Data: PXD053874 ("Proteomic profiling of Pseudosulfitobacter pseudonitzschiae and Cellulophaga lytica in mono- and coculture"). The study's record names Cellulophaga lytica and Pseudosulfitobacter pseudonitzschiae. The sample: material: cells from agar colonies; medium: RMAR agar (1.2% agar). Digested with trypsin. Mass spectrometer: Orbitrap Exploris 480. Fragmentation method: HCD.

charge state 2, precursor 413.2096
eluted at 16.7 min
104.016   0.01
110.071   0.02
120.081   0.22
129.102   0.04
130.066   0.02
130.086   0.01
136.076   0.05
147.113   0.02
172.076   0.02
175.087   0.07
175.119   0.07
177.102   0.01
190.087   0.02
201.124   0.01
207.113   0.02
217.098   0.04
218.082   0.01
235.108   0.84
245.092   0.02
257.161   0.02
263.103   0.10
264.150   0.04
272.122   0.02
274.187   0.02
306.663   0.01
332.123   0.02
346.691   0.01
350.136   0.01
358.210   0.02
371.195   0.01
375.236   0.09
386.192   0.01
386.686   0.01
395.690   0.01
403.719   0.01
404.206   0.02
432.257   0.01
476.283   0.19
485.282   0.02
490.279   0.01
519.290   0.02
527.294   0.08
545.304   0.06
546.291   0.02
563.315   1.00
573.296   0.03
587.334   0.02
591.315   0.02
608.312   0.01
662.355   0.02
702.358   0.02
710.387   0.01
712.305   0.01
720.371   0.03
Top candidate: DFSTTVR - 99%
Mods: none
Chemical formula: C35H56N10O13
Calculated mass: 824.4028 Da
From protein: RNA-binding S4 domain protein (Celly_0830, F0RCX5)
Taxon: Cellulophaga lytica
Neutral mass: 824.405 Da
Residues the ladder does not order: none
Assigned peaks: 120.08 is Imm-F, 175.12 is y1, 201.12 is int. TV, 235.11 is a2, 245.09 is b2-18, 257.16 is y2-17, 263.10 is b2, 274.19 is y2, 332.12 is b3-18, 346.69 is y6-18(2+), 350.14 is b3, 358.21 is y3-17, 375.24 is y3, 404.21 is prec-18(2+), 476.28 is y4, 545.30 is y5-18, 546.29 is y5-17, 563.32 is y5, 710.39 is y6